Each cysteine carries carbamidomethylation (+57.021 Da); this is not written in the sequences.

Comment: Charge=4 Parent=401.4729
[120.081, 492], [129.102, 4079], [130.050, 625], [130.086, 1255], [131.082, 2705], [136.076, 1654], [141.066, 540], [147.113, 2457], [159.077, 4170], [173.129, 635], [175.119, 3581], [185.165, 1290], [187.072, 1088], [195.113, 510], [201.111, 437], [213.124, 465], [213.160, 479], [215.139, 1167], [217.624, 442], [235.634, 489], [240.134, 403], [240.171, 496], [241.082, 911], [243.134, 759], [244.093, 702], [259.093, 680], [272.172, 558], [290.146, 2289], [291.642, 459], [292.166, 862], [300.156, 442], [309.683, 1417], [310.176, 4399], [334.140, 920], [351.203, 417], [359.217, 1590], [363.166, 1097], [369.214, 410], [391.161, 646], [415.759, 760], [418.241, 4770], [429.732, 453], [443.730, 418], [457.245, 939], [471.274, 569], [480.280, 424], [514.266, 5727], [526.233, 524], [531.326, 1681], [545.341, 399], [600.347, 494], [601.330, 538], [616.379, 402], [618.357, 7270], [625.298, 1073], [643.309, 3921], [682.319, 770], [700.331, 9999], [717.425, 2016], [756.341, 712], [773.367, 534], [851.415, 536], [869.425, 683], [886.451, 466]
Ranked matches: {"KKEEEELVSLKDR": "99%"}
Chemical formula: C68H119N19O25
Calculated monoisotopic mass: 1601.8625 Da
Mass error: +0.0 ppm
Protein: Troponin T, cardiac muscle (TNNT2, P45379)
Protein positions: 124-136
Measured neutral mass: 1601.862 Da
Order taken from the database: none
Assigned peaks: y5 618.357, y3 418.241, b2 2+ 129.102, y1 175.119, y2 290.146, y6 717.425, y4 531.326, y6 2+ 359.217, y5 2+ 309.683, y7 2+ 415.759, b6-NH3 756.341, b7-NH3 869.425, y8-H2O 2+ 471.274, y5-NH3 601.330, b6 773.367, b2-NH3 240.171, y5-H2O 600.347, b7 886.451, y3-NH3 2+ 201.111, y8 2+ 480.280, b7 2+ 443.730, b3-NH3 369.214

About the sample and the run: Species of origin: Homo sapiens. Conditions of this sample: clinical group: histologically normal; time: fetal; material: heart; extract: basic reversed-phase peptide fractionation; method: basic reversed-phase fractionation, LTQ Orbitrap Elite; fraction: 03. The proteins underwent trypsin digestion. Fragmentation was carried out by HCD.